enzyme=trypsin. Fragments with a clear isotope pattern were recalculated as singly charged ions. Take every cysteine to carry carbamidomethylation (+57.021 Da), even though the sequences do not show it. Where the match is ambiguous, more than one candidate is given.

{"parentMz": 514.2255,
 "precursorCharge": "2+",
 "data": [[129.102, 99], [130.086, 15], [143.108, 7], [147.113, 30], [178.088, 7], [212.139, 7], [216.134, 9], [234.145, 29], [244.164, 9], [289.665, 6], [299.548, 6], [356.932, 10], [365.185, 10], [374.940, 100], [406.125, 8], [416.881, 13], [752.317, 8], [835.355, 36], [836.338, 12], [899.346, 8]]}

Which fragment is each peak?
mz,ion
147.11,y1 +K
234.15,y2 +S
365.19,y3 +M
752.32,y6 +EEE
899.35,y7 +M(ox)
129.10,y1-18
130.09,y1-17
216.13,y2-18
835.36,y7-64
212.14,b2-64
406.13,internal M(ox)EE

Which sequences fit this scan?
KM(ox)EEEMSK 99%

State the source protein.
Heat shock protein beta-1 (A0A5Q0TYY2, Spodoptera frugiperda), residues 37 to 44; the same sequence is also encoded elsewhere (other genes: 3).